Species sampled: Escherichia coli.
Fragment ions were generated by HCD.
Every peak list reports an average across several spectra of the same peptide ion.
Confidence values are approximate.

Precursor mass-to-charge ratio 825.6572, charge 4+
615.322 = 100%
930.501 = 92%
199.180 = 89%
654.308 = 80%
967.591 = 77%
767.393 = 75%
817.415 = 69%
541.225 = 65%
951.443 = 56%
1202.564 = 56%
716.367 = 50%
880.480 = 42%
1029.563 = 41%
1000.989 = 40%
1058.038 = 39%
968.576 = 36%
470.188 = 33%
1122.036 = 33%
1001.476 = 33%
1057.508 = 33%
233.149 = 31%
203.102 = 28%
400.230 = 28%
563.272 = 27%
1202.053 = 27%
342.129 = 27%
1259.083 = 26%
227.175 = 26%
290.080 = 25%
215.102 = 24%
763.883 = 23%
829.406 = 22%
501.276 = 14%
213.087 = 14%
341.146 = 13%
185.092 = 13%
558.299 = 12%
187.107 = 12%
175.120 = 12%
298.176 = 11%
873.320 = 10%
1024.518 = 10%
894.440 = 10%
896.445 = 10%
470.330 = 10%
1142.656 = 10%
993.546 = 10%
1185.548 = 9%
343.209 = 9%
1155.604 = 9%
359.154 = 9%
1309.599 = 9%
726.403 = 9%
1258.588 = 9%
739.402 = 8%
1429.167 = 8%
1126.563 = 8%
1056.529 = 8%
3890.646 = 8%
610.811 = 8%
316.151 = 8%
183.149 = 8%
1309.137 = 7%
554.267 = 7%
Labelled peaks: 175.120 -> y1, 185.092 -> int TT-H2O, 187.107 -> int VD-CO, 199.180 -> int II-CO, 203.102 -> int TT, 215.102 -> int VD, 227.175 -> int II, 290.080 -> int C(cam)E, 341.146 -> int EQT-H2O, 343.209 -> y3, 359.154 -> int EQT, 400.230 -> y4, 501.276 -> y5, 558.299 -> y6, 615.322 -> y7, 716.367 -> y8, 763.883 -> y15^2, 767.393 -> b7-NH3, 817.415 -> y9, 829.406 -> y16^2, 880.480 -> b8-NH3, 930.501 -> y10, 951.443 -> y18^2, 1000.989 -> y19^2, 1001.476 -> y19^2+i, 1029.563 -> y11, 1057.508 -> b9, 1122.036 -> y21^2, 1142.656 -> y12, 1185.548 -> b20^2, 1202.053 -> y22^2, 1202.564 -> y22^2+i, 1258.588 -> y23^2, 1309.137 -> y24^2, 1429.167 -> y26-NH3^2
Sequence: QAIIEQTLC(cam)ELVDEMSC(cam)HLVLTTGGTGPAR
Probability: 0.99
Other possibilities: nothing close
Calculated monoisotopic mass: 3298.5996 Da | Share of listed intensity explained: 65% | From protein: Molybdopterin adenylyltransferase (mog, P0AF03) | Protein's organism: Escherichia coli